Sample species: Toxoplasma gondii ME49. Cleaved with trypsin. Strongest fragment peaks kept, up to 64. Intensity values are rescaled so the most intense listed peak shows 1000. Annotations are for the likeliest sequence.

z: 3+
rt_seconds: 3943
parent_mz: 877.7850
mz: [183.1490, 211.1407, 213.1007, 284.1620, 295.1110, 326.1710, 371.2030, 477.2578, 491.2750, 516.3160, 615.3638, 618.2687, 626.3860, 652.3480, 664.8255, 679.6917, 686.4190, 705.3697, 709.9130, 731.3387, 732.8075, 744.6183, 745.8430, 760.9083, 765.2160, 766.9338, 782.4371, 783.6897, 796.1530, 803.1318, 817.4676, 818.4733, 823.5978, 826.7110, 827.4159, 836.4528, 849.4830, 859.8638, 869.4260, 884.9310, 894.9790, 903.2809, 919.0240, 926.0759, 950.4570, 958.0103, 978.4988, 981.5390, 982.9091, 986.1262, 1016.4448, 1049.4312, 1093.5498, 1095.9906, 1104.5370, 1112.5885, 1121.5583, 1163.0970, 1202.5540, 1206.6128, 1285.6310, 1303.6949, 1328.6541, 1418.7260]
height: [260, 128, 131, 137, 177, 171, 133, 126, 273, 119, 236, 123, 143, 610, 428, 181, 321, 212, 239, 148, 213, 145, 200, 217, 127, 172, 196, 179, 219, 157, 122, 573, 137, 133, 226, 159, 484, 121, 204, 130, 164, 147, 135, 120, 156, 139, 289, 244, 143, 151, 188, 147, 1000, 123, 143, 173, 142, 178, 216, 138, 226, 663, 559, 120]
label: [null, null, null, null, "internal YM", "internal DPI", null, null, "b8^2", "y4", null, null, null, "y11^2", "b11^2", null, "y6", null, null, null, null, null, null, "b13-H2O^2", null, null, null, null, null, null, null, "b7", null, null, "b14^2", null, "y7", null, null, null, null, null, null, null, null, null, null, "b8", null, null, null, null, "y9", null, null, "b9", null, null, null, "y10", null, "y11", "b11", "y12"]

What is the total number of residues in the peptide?
Residue count: 22.

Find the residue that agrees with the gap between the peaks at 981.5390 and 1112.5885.
They sit 131.0495 apart, and that matches methionine (M) (residue mass 131.0405).

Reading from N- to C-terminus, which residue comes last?
Lysine, K.

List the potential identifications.
KKGYEVIYMTDPIDEYAVQQLK, 99%

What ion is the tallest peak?
mz=1093.5498; ion=y9; description=the last 9 residues (DEYAVQQLK), charge 1+

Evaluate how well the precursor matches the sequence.
By calculation the m/z is 877.7840, which means an error of +1.1 ppm.

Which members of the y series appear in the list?
y4, y6, y7, y9, y10, y11 and y12.